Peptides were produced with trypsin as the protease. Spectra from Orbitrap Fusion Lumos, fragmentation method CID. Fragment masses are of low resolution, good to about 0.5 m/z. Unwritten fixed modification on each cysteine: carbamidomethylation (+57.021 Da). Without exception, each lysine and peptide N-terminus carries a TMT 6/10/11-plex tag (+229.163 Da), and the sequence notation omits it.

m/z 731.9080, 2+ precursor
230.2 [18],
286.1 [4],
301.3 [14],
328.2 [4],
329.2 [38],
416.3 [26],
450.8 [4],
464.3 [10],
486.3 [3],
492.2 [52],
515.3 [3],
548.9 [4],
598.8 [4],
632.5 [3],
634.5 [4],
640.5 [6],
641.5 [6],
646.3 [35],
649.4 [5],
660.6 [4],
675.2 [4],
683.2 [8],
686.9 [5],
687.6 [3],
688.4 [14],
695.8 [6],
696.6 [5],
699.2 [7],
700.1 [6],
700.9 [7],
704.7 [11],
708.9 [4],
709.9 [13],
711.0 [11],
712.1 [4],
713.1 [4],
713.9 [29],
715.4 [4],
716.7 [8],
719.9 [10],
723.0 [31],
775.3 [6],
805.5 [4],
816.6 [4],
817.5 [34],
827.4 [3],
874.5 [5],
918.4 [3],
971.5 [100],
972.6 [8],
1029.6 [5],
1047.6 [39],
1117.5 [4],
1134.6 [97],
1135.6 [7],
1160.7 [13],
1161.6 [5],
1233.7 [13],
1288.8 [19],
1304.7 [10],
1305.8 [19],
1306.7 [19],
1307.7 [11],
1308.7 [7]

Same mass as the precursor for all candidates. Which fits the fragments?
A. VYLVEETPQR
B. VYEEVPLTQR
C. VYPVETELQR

Which one? C, VYPVETELQR. Looking at matched b and y ions, we get 8 for A, 8 for B and 15 for C.

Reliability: 99%
Explained peaks: 416.3 (y3); 646.3 (y5); 775.3 (y6); 874.5 (y7); 971.5 (y8); 486.3 (y8^2); 1134.6 (y9); 329.2 (b1); 492.2 (b2); 688.4 (b4); 817.5 (b5); 918.4 (b6); 1047.6 (b7); 1160.7 (b8); 1288.8 (b9); 286.1 (y2-NH3); 1117.5 (y9-NH3); 1029.6 (b7-H2O); 301.3 (a1); 464.3 (a2); 660.6 (a4); 723.0 (p-H2O^2); 972.6 (y8 iso1); 1135.6 (y9 iso1); 1161.6 (b8 iso1)